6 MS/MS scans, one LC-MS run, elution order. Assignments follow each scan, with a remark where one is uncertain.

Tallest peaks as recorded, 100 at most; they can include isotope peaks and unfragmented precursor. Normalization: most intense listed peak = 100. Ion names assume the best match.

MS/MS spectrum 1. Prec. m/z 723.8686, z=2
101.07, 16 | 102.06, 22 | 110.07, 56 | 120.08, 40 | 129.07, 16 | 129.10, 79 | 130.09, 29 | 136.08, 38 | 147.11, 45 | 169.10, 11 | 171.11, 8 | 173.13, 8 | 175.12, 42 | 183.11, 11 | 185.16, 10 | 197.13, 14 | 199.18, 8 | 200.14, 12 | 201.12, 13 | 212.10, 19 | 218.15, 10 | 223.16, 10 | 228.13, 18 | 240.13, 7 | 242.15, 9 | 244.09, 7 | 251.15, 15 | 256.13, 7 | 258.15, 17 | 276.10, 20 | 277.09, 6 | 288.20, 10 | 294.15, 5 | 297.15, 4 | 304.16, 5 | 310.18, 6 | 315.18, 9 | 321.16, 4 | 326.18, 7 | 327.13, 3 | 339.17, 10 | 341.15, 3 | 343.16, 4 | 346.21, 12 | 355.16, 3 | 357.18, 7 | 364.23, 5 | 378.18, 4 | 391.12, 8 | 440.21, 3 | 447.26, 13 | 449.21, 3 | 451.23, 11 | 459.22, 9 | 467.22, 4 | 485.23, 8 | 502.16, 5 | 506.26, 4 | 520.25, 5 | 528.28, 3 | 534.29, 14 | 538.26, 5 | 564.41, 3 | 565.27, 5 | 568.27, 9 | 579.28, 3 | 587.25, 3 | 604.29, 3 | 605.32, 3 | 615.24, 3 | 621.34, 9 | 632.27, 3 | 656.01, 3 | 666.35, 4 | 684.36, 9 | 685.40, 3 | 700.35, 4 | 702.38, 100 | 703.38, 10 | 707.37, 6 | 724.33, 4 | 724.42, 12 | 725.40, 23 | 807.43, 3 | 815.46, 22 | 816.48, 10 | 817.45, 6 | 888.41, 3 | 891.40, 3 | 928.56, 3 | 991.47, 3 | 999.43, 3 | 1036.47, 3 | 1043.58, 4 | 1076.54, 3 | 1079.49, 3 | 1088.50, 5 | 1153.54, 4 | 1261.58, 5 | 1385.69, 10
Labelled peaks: y1 +K 147.11, y2 +A 218.15, y4 +GA 346.21, y5 +T 447.26, y6 +S 534.29, y8 +PA 702.38, y9 +I 815.46, y10 +I 928.56, y11 +N[+0.9840] 1043.58, b2 +GA 129.07, b3 +M[+15.9949] 276.10, b6 +QN[+0.9840]I 632.27, y1-H2O 129.10, y1-NH3 130.09, y2-H2O 200.14, y2-NH3 201.12, y8-H2O 684.36, b3-CH4SO 212.10, b5-NH3 502.16, b6-CH4SO 568.27, b6-NH3 615.24, a2 101.07, int PAS 256.13, int QN[+0.9840]I 357.18, int PASTGA 485.23, y8 iso1 703.38
Potential peptides:
1) GAM[+15.9949]QN[+0.9840]IIPASTGAAK, 0.99
Modifications: oxidation on M3 and deamidation on N5 | Elemental formula: C60H103N17O22S | Precursor neutral mass: 1445.723 Da

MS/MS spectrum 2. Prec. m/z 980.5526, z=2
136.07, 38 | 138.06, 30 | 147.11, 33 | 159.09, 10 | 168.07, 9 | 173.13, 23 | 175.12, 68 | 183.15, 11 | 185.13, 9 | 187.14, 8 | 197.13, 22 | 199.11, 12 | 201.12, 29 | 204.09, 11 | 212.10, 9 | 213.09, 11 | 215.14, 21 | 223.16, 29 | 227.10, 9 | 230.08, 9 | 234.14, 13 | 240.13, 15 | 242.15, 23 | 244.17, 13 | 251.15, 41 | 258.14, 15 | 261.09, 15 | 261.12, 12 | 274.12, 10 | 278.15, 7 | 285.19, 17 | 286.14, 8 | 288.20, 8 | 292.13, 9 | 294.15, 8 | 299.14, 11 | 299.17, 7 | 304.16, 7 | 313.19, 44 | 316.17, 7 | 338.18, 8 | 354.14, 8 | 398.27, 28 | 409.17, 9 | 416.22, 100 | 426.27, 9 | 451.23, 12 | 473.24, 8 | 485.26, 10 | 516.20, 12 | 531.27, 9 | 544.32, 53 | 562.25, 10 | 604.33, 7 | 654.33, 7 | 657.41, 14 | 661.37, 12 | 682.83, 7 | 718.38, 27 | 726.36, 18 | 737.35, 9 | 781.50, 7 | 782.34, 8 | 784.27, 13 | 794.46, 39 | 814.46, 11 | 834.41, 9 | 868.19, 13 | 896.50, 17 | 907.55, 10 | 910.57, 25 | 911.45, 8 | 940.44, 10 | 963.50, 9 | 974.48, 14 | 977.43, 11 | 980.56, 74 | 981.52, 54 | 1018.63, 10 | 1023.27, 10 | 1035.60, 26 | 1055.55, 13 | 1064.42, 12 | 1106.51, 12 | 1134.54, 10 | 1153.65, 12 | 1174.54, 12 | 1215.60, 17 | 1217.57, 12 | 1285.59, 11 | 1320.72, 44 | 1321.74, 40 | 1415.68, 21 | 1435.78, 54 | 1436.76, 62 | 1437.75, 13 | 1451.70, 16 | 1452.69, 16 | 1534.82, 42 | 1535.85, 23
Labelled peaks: y1 +R 175.12, y4 +PGS 416.22, y5 +K 544.32, y6 +I 657.41, y7 +H 794.46, y8 +I 907.55, y9 +Q 1035.60, y13 1435.78, y14 +V 1534.82, b2 +LA 185.13, b4 +AG 313.19, b5 +I 426.27, a4 285.19, a5 398.27, precursor++ 980.56, int AGI 242.15, int N[+0.9840]GL 286.14
Potential peptides:
1) LAAGIVN[+0.9840]GLDQIHIKPGSR, 0.90
Modifications: deamidation on N7 | Elemental formula: C86H146N26O26 | Precursor neutral mass: 1959.091 Da

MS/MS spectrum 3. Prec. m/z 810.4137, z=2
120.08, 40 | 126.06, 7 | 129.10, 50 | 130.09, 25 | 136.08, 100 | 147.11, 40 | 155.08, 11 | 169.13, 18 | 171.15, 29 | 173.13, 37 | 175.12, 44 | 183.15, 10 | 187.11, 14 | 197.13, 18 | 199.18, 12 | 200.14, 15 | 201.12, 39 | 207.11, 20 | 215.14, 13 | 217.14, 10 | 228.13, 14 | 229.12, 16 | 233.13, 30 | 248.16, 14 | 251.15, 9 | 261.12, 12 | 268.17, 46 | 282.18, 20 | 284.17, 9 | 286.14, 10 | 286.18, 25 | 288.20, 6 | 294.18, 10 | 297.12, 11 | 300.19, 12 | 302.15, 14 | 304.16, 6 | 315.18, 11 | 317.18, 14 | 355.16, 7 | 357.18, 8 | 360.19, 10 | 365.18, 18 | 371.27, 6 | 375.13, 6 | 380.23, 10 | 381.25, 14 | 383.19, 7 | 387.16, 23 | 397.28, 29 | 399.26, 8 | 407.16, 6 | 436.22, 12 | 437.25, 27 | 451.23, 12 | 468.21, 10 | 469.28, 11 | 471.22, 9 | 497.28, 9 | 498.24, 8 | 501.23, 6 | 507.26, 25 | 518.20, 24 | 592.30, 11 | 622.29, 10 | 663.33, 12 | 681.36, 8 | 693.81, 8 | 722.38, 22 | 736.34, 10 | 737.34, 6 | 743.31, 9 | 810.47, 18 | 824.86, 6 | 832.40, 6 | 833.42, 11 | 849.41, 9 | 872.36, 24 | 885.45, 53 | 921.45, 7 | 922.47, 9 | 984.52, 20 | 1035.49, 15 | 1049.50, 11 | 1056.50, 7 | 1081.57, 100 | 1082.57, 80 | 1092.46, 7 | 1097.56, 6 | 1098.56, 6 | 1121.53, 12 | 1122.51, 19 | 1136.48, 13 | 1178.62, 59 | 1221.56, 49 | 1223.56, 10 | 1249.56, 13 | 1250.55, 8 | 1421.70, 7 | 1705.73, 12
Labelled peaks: y1 +K 147.11, y3 +SM 365.18, y4 +A 436.22, y5 +A 507.26, y6 +N[+0.9840] 622.29, y7 +N 736.34, y8 +L 849.41, y10 +GE 1035.49, y11 +S 1122.51, y12 +V 1221.56, y14 +SI 1421.70, b3 +VVS 286.18, b4 +I 399.26, y1-H2O 129.10, y1-NH3 130.09, y2-NH3 261.12, b3-H2O 268.17, b4-H2O 381.25, a2 171.15, a4 371.27, int VSI-H2O 282.18, int VSI 300.19, int ELN 357.18, y7 iso1 737.34
Potential peptides:
1) VVSIVSGELNN[+0.9840]AASMK, 0.95
Modifications: deamidation on N11 | Elemental formula: C68H118N18O25S | Precursor neutral mass: 1618.813 Da

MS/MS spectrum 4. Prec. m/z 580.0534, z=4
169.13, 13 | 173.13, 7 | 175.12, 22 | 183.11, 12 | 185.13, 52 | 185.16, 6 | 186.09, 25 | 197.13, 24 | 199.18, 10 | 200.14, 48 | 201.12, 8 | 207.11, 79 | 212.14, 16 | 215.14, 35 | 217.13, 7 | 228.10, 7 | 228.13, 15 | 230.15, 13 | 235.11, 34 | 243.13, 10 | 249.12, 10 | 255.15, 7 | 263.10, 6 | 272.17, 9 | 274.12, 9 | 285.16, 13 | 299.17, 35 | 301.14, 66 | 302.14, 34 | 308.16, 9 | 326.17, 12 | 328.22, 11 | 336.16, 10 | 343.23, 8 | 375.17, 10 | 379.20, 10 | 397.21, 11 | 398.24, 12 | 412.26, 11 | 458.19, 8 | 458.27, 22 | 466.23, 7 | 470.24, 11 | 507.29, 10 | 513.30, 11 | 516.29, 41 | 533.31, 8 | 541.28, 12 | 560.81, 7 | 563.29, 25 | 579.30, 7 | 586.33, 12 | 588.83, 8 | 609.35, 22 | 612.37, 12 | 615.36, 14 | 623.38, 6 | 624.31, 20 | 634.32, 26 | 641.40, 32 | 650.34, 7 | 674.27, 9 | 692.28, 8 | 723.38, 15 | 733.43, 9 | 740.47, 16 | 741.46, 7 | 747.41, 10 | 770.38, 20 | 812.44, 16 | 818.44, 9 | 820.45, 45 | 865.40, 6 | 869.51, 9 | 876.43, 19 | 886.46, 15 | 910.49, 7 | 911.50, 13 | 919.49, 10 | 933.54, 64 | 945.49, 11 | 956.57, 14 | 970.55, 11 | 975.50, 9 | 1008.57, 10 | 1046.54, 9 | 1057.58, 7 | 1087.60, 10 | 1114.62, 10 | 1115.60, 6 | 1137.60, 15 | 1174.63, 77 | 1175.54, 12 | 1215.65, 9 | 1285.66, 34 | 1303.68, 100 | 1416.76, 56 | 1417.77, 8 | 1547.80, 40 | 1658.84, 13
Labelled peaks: y1 +R 175.12, y8 956.57, y9 +M 1087.60, y10 +S 1174.63, y11 +E 1303.68, y12 +L 1416.76, y13 +M 1547.80, b2 +PV 197.13, b4 +IC[+57.0215] 470.24, b5 +A 541.28, b7 +TQ 770.38, y5-NH3 609.35, y11-H2O 1285.66, y14-NH3 1658.84, b6-H2O 624.31, a2 169.13, y12 iso1 1417.77
Potential peptides:
1) PVIC[+57.0215]ATQMLESMTTKPRPTR, 0.98
Modifications: carbamidomethylation on C4 | Elemental formula: C97H169N29O30S3 | Precursor neutral mass: 2316.184 Da

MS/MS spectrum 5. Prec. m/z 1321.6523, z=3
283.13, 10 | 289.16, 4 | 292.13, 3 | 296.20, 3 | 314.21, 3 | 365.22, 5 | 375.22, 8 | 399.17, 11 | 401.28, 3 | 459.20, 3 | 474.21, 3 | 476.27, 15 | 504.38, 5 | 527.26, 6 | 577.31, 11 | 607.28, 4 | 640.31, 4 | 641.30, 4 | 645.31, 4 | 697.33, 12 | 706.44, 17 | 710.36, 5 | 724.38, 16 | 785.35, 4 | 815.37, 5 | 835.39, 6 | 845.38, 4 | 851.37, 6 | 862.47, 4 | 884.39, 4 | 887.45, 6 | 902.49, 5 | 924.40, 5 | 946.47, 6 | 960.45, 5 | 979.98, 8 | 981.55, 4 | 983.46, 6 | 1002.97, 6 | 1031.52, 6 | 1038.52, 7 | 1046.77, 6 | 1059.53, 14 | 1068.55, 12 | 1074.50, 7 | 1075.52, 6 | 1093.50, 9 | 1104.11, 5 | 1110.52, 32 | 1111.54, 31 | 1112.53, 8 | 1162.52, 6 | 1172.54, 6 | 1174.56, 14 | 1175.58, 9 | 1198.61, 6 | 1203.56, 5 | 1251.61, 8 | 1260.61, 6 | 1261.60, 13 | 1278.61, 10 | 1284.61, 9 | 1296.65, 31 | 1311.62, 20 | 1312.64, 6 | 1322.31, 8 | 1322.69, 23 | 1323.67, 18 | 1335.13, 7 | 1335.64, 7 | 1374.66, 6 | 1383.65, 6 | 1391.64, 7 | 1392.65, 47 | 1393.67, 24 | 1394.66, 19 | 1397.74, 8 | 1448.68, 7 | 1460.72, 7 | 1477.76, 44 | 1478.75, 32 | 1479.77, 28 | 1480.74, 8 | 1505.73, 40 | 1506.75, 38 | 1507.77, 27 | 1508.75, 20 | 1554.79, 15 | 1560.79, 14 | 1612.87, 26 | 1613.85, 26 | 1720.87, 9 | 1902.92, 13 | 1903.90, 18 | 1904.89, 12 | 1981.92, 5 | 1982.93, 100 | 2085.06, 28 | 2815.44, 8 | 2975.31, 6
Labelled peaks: y3 +IDK 375.22, y4 +T 476.27, y5 +T 577.31, y5++ 289.16, y6 +F 724.38, y10 1068.55, y12 +VE 1296.65, b3 +LIS 314.21, b6 +VHC[+57.0215] 710.36, b9 +ERD 1110.52, b11 +PA 1278.61, b12 +N 1392.65, b13 +I 1505.73, b16 +PWD 1903.90, y8-H2O 862.47, y12-NH3++ 640.31, b3-H2O 296.20, b9-NH3 1093.50, b11-H2O 1260.61, b11-NH3 1261.60, b12-H2O 1374.66, int PWD 399.17, int PWDK 527.26, b12 iso1 1393.67, b16 iso1 1904.89
Potential peptides:
1) LISVHC[+57.0215]ERDPANIPWDKDGAEYVVESTGVFTTIDK isolated at M+1, 0.60
Precursor neutral mass: 3961.935 Da (M+1 peak)

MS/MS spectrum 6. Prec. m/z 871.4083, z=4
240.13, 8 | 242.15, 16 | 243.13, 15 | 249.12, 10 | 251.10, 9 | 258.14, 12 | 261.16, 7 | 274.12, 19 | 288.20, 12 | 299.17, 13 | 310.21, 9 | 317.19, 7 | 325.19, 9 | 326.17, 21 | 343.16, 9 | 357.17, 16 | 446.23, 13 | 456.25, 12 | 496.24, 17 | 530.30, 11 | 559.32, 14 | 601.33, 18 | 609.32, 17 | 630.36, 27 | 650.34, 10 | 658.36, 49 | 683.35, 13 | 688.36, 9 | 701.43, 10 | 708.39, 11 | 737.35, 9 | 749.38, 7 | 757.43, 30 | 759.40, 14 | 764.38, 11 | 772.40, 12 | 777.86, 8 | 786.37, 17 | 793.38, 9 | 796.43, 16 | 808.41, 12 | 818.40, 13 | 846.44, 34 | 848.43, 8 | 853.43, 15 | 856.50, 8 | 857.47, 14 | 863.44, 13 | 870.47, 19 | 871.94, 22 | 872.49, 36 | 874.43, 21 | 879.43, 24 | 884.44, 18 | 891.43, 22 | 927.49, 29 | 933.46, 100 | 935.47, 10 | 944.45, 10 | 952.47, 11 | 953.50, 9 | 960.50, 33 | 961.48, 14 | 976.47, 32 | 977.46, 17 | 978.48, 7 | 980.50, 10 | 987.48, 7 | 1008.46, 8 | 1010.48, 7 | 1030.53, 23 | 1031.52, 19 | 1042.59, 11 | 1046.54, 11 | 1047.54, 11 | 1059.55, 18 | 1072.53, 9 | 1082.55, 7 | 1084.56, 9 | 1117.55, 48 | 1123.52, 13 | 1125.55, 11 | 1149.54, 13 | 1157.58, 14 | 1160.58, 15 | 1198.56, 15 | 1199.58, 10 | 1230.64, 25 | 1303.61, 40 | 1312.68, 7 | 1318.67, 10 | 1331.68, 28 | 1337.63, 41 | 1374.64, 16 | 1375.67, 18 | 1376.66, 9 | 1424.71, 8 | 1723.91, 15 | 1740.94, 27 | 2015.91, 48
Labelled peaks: y3 +AAR 317.19, y4 +E 446.23, y5 +L 559.32, y6 +A 630.36, y7 +E 759.40, y9 +SS 933.46, y10 +L 1046.54, b7 818.40, b12 1424.71, b13++ +M[+15.9949] 786.37, b17 2015.91, b17++ 1008.46, y11-NH3 1157.58, b13-NH3++ 777.86, int NVE 343.16, y10 iso1 1047.54
Potential peptides:
1) KANVEEFPLC[+57.0215]VHM[+15.9949]ISDEYEQLSSEALEAAR isolated at M+1, 0.70
2) KANVEEFPLC[+57.0215]VHM[+15.9949]ISDEYEQ[+0.9840]LSSEALEAAR, 0.20
A deamidated peptide is hard to tell from a heavier isotope of the unmodified one.
Precursor neutral mass: 3481.604 Da (M+1 peak)

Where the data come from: Taxonomy: Schistosoma mansoni. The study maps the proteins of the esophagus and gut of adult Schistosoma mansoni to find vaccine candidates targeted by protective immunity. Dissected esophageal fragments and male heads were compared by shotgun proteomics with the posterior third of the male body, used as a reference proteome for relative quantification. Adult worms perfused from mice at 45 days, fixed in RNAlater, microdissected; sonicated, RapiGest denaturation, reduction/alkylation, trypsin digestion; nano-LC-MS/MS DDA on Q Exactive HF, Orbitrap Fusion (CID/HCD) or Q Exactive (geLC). Conditions of this sample: material: male head; time: adult, 45 days after mouse infection; sex: male. Proteolytic enzyme: trypsin.